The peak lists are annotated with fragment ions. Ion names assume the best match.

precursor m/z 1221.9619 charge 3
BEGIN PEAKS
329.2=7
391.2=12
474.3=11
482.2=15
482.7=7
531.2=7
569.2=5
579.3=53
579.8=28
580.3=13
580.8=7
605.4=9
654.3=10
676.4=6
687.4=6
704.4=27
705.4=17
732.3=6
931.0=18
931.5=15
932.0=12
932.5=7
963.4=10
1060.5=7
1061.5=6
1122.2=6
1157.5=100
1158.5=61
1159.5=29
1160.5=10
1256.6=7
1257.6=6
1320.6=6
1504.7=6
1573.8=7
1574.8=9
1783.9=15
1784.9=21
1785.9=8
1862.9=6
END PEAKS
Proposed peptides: unknown
Measured neutral mass: 3662.864 Da

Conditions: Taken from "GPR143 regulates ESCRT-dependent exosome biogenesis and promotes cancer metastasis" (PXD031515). Origin (species): Homo sapiens. The data come from Q Exactive. The fragment scans are low resolution (about ±0.5 m/z).